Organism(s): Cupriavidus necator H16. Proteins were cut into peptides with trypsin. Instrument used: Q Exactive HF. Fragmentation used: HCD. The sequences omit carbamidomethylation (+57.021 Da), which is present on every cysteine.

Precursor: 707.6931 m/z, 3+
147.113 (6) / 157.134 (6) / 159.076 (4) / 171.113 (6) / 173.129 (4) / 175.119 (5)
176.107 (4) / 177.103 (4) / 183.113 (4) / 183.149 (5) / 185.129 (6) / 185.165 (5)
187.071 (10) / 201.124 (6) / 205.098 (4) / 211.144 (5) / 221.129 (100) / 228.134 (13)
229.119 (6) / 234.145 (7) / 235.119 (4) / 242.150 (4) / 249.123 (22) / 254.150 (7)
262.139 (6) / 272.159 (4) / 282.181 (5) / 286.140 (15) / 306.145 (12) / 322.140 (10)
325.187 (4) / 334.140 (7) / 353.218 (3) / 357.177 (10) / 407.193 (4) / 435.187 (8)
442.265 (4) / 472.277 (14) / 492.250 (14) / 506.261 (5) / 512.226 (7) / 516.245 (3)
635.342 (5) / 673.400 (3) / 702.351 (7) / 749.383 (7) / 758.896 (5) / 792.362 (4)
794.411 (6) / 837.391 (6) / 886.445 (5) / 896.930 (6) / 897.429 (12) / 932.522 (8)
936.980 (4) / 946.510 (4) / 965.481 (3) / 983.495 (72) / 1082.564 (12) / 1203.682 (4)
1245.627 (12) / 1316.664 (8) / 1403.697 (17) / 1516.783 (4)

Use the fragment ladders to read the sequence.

The neutral mass calculated from the precursor m/z 707.6931 and charge 3+ is 2120.057 Da.

Here is the y series, read from the C-terminus and starting from water plus a proton (19.018):
y1 147.113: +128.095 = K
y2 262.139: +115.026 = D
y4 472.277: +210.138 = a gap that could be L/I + P
y5 635.342: +163.065 = Y
y6 749.383: +114.041 = N
y7 886.445: +137.062 = H
y8 983.495: +97.050 = P
y9 1082.564: +99.069 = V
y10 1245.627: +163.063 = Y
y11 1316.664: +71.037 = A
y12 1403.697: +87.033 = S
y13 1516.783: +113.086 = L/I
From the last y ion to the whole peptide (MH+): 604.28 = a gap of unknown composition

The b series goes from the N-terminus, and its starting value is a proton (1.007):
b2 249.123: +248.116 = a gap that could be F + T
b3 306.145: +57.022 = G
b4 435.187: +129.042 = E

Between the cleavages of b 435.187 and y 1516.783, by the precursor mass: 170.10 = a gap that could be A + V, or G + L/I

Result: {248.116}GE{170.10}LSAYVPHNY{210.138}DK, incomplete where a mass is shown. L stands for leucine or isoleucine, which have the same mass.

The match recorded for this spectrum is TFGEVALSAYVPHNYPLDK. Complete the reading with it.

TF accounts for the 248.116 gap (calc. 248.116).
VA accounts for the 170.10 gap (calc. 170.106).
PL accounts for the 210.138 gap (calc. 210.137).
Its calculated mass is 2120.058 Da, and the precursor gives 2120.057.

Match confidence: confident
What each peak is:
mz,ion
147.113,y1+
157.134,int. AL-CO
159.076,int. SA
171.113,int. VA
173.129,int. LS-CO
177.103,int. FG-CO
183.113,int. LS-H2O
183.149,int. PL-CO
185.129,int. AL
187.071,int. GE
201.124,int. LS
205.098,int. FG
211.144,int. PL
221.129,a2+
229.119,int. EV
235.119,int. PH
249.123,b2+
254.150,int. ALS-H2O
262.139,y2+
272.159,int. ALS
286.140,int. GEV
306.145,b3+
322.140,int. SAY
334.140,int. FGE
357.177,int. GEVA
407.193,a4+
435.187,b4+
472.277,y4+
492.250,y8++
512.226,int. PHNY
516.245,b5-H2O+
635.342,y5+
702.351,y12++
749.383,y6+
758.896,y13++
794.411,y14++
886.445,y7+
936.980,y17++
965.481,y8-H2O+
983.495,y8+
1082.564,y9+
1245.627,y10+
1316.664,y11+
1403.697,y12+
1516.783,y13+